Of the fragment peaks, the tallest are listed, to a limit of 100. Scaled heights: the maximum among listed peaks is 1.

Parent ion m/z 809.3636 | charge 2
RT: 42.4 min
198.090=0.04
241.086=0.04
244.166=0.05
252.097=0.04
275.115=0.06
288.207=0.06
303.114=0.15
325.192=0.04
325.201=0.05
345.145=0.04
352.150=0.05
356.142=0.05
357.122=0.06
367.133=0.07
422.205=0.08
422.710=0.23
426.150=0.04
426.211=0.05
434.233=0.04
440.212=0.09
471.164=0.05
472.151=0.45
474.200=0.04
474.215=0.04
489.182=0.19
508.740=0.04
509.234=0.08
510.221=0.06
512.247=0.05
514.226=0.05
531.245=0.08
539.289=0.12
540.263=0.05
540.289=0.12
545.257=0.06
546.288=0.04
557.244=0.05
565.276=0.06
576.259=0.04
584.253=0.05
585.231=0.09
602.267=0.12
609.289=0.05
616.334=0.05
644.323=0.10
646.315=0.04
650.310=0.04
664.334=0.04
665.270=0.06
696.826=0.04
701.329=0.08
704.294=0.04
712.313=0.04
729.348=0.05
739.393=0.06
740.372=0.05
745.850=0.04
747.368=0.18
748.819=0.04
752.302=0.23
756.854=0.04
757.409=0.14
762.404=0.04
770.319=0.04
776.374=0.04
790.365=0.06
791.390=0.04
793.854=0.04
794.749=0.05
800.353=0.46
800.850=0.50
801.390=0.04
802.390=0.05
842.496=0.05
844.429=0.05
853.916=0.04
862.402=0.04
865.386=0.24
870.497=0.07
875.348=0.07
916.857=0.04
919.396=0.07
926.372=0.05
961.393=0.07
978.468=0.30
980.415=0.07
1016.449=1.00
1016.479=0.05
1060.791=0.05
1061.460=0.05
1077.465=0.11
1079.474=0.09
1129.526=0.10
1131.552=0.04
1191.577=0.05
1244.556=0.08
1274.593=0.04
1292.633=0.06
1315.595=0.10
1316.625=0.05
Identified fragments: 1016.45 y8; 800.85 p-NH3++; 800.35 p-H2O++; 472.15 b4-NH3; 489.18 b4; 303.11 b2; 602.27 b5; 1315.60 y11; 1129.53 y9; 585.23 b5-NH3; 1244.56 y10; 919.40 y7; 357.12 b3-NH3; 288.21 y2; 275.12 a2; 565.28 y9++; 790.37 y6; 471.16 b4-H2O; 356.14 b3-H2O; 584.25 b5-H2O; 508.74 y8++; 546.29 y4
Top candidate: QC(pam)ADLPEEDEELR
Match confidence: high
Calculated monoisotopic mass: 1616.6988 Da | Precursor error: +8.5 ppm | Matched intensity: 42% | Backbone bonds with an ion: 8 of 12 | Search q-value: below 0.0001 | From protein: Vacuolar protein sorting-associated protein 18 homolog (VPS18, Q9P253) | Taxon: Homo sapiens | Precursor neutral mass: 1616.713 Da

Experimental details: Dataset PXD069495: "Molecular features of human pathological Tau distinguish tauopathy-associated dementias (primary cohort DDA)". This one is from Homo sapiens. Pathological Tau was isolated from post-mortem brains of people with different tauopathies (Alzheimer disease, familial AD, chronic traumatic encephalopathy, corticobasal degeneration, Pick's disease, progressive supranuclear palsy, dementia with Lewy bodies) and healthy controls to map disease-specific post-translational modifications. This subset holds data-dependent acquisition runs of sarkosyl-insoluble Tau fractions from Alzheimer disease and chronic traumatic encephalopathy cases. Recorded for this sample: material: cerebral cortex; clinical group: chronic traumatic encephalopathy; extract: sarkosyl-insoluble fraction. The proteins underwent trypsin digestion. Measured on timsTOF Pro.